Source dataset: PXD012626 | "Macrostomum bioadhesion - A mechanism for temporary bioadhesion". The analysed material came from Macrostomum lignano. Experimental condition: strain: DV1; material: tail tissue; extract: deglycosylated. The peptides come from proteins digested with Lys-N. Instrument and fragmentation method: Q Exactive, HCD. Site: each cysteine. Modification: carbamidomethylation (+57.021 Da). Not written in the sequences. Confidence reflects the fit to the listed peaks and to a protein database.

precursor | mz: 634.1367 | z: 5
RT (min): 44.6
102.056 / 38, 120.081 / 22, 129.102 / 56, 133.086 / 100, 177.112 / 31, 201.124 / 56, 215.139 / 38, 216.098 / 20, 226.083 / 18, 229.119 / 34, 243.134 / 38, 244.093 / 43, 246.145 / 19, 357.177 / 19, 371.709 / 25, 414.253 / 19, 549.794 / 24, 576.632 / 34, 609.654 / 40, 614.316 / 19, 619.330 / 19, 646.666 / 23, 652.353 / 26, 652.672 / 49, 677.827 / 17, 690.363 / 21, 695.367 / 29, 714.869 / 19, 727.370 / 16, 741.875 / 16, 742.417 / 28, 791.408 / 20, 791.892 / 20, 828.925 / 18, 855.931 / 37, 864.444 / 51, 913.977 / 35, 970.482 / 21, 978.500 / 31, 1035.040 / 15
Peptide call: KKLEQDINELEVALDNANRARAEGDKNL
Confidence in the match: 0.90
Chemical formula: C132H224N42O48
Monoisotopic mass: 3165.6378 Da
Share of listed intensity explained: 61%
Bonds covered: 9 of 27
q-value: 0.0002
Observed mass: 3165.647 Da
Stretches of unproven order: L3-D6, I7-E9, L14-D15, N16-K26, N27-L28
Assignments:
y2 +NL 246.145
y13^2+ 714.869
y15^2+ +LD 828.925
y16^2+ +A 864.444
y16^3+ 576.632
y17^2+ +V 913.977
y17^3+ 609.654
y18^2+ +E 978.500
y18^3+ 652.672
y19^2+ +L 1035.040
y19^3+ 690.363
b2^2+ +KK 129.102
b6 742.417
b6^2+ 371.709
b9^2+ +INE 549.794
y2-17 229.119
y16-17^2+ 855.931
int(LE-28) 215.139
int(QD-28) 216.098
int(LE) 243.134
int(QD) 244.093
int(QDI) 357.177
E immonium 102.056